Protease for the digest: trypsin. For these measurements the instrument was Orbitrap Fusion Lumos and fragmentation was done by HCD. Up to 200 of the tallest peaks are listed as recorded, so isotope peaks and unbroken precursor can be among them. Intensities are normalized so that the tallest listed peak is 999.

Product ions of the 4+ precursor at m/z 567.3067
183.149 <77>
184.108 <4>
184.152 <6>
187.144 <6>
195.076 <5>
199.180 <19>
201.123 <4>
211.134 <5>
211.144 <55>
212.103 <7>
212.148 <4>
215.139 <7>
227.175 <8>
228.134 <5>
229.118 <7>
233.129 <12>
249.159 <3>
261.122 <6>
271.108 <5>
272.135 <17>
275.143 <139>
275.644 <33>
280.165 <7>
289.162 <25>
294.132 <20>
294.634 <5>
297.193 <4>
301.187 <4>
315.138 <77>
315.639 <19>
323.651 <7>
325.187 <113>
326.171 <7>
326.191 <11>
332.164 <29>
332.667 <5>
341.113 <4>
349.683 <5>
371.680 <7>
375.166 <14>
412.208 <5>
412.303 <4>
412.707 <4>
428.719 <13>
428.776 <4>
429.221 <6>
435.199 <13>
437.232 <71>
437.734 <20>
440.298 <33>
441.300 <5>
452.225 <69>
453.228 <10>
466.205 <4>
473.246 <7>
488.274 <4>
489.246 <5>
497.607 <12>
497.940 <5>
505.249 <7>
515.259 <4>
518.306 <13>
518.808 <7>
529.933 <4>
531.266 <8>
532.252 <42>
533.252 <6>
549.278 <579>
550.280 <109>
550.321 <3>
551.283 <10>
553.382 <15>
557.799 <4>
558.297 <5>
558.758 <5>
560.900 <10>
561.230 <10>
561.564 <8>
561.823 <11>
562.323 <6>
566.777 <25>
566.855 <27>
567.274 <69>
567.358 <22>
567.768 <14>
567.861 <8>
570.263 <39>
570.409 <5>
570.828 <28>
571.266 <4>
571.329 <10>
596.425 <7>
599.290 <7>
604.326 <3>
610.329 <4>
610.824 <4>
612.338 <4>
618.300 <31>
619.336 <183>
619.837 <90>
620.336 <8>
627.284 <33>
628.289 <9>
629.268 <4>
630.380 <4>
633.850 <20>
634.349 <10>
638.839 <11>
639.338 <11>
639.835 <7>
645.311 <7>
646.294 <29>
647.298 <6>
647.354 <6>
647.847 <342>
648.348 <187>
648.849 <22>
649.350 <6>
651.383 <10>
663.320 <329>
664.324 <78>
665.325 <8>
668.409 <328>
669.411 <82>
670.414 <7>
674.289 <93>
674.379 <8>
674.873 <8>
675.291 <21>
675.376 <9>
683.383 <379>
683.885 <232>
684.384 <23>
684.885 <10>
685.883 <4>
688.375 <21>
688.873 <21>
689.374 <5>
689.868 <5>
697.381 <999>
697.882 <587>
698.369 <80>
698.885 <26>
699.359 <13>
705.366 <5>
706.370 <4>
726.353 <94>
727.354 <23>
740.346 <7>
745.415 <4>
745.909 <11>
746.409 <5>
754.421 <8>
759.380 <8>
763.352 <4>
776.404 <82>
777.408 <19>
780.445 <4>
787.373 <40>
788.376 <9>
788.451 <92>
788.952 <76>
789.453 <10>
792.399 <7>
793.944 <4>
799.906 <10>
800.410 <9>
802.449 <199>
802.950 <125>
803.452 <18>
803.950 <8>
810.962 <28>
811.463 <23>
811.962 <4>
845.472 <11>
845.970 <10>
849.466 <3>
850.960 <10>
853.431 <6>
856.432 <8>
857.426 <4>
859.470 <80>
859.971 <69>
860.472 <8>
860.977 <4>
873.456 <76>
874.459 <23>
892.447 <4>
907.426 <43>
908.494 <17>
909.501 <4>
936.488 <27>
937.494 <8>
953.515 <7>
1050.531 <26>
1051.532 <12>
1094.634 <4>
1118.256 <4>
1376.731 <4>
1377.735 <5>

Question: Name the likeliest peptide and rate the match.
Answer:
#1 RALVIDPNRSN(deam)GVPLNPYNR (0.98)

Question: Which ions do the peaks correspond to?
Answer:
183.15: internal-PL-CO
184.11: internal-PN-CO
184.15: internal-PL-CO 13C
201.12: internal-ID-CO
211.14: internal-PL
212.10: internal-PN
212.15: internal-PL 13C
228.13: internal-LN
229.12: internal-ID
233.13: internal-PY-CO
261.12: internal-PY
272.14: y_2-NH3+
275.14: y_4++
275.64: y_4++ 13C
289.16: y_2+
323.65: y_5-NH3++
325.19: internal-PLN
326.17: internal-IDP
326.19: internal-PLN 13C
332.16: y_5++
332.67: y_5++ 13C
375.17: internal-NPY
412.30: a_4+
428.72: y_7-NH3++
429.22: y_7-NH3++ 13C
435.20: y_3-NH3+
437.23: y_7++
437.73: y_7++ 13C
440.30: b_4+
441.30: b_4+ 13C
452.23: y_3+
453.23: y_3+ 13C
497.61: b_14+++
497.94: b_14+++ 13C
518.31: b_9++
518.81: b_9++ 13C
531.27: y_4-H2O+
532.25: y_4-NH3+
533.25: y_4-NH3+ 13C
549.28: y_4+
550.28: y_4+ 13C
551.28: y_4+ 13C2
553.38: b_5+
561.82: b_10++
562.32: b_10++ 13C
570.26: internal-PNRSN(deam)
571.27: internal-PNRSN(deam) 13C
610.33: b_11-H2O++
610.82: b_11-NH3++
619.34: b_11++
619.84: b_11++ 13C
620.34: b_11++ 13C2
627.28: internal-PNRSN(deam)G
628.29: internal-PNRSN(deam)G 13C
638.84: b_12-H2O++
639.34: b_12-NH3++
639.84: b_12-NH3++ 13C
646.29: y_5-NH3+
647.30: y_5-NH3+ 13C
647.85: b_12++
648.35: b_12++ 13C
648.85: b_12++ 13C2
649.35: b_12++ 13C3
651.38: b_6-NH3+
663.32: y_5+
664.32: y_5+ 13C
665.33: y_5+ 13C2
668.41: b_6+
669.41: b_6+ 13C
670.41: b_6+ 13C2
688.38: b_13-H2O++
688.87: b_13-NH3++
689.37: b_13-NH3++ 13C
697.38: b_13++
697.88: b_13++ 13C
745.91: b_14++
746.41: b_14++ 13C
759.38: y_6-NH3+
776.40: y_6+
777.41: y_6+ 13C
799.91: y_14++
800.41: y_14++ 13C
802.45: b_15++
802.95: b_15++ 13C
803.45: b_15++ 13C2
803.95: b_15++ 13C3
850.96: b_16-NH3++
856.43: y_7-NH3+
859.47: b_16++
859.97: b_16++ 13C
860.47: b_16++ 13C2
860.98: b_16++ 13C3
873.46: y_7+
874.46: y_7+ 13C
1376.73: b_13-NH3+
1377.74: b_13-NH3+ 13C